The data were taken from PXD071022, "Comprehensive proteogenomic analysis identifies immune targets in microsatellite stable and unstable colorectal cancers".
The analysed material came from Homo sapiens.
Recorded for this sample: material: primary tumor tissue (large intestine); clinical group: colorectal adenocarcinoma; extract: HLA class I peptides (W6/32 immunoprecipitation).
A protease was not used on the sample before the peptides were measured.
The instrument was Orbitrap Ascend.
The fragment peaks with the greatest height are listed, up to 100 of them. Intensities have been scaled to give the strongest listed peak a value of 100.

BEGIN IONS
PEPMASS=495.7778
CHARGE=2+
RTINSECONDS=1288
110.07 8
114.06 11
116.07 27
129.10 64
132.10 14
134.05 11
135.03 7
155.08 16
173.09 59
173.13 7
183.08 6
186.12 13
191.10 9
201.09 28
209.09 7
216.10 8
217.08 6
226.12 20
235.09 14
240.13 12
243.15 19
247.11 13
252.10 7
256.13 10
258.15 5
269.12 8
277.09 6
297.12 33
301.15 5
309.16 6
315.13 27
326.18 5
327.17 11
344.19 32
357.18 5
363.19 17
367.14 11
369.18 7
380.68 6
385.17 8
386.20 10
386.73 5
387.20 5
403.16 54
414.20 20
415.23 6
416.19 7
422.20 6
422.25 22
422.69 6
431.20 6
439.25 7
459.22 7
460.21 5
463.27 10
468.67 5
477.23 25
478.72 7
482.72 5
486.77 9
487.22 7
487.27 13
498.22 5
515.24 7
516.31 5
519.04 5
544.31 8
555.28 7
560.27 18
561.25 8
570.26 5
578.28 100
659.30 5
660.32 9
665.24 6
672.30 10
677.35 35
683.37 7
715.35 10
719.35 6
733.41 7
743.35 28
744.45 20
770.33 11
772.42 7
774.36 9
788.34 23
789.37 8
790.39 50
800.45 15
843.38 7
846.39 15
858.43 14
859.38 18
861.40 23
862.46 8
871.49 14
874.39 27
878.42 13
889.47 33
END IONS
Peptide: KESDKLVAT (0.90)
Elemental formula: C42H75N11O16
Theoretical neutral mass: 989.5393 Da
Precursor mass error: +1.7 ppm
Source protein: Sorting nexin-9 (SNX9, Q9Y5X1)
Taxon: Homo sapiens
Observed mass: 989.541 Da
Assigned peaks:
y2-H2O	173.09
y2	191.10
b2-H2O	240.13
b2	258.15
b3-H2O	327.17
b4	460.21
precursor-H2O++	486.77
precursor-NH3++	487.27
b6-H2O	683.37
y7	733.41
b7	800.45
y8	862.46
b8	871.49